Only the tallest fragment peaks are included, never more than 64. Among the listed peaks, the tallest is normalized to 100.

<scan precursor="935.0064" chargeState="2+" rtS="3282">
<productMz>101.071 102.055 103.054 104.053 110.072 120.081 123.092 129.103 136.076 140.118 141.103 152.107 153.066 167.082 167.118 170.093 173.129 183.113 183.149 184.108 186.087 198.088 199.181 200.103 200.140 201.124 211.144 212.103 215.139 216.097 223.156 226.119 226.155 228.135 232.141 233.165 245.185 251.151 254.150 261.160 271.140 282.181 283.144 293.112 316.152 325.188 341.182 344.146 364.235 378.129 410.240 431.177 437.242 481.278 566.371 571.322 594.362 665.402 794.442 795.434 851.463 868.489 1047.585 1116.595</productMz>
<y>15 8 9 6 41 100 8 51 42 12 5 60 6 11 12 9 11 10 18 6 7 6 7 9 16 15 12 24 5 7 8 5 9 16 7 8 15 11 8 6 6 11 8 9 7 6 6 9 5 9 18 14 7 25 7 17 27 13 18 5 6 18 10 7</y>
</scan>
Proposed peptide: PIAQALAEGK(+68.03)SLDDFLI
Assignment confidence: highly likely, 90%
Other candidates: -
Modifications: crotonylation on K10 | Error: +2.7 ppm | Bond coverage: 10 of 16 | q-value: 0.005 | Source protein: DNA-binding protein StpA (stpA, P0ACG2) | Taxon: Escherichia coli | Measured neutral mass: 1867.998 Da | Residues whose order the peaks leave open: P1-I2, S11-F15
What each peak is: 101.071: imm(Q); 102.055: imm(E); 120.081: imm(F); 183.149: a2+; 211.144: b2+; 245.185: y2+; 271.140: internal-AQA; 282.181: b3+; 316.152: internal-SLD; 341.182: internal-GK(+68.03)S; 344.146: internal-LDD; 378.129: internal-DDF; 410.240: b4+; 431.177: internal-SLDD; 481.278: b5+; 594.362: b6+; 665.402: b7+; 794.442: b8+; 851.463: b9+; 1047.585: b10+

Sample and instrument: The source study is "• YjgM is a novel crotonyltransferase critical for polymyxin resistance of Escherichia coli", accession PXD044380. The sample was obtained from Escherichia coli. The protease here was trypsin. The fragmentation method was HCD, and the measurements were made on Q Exactive.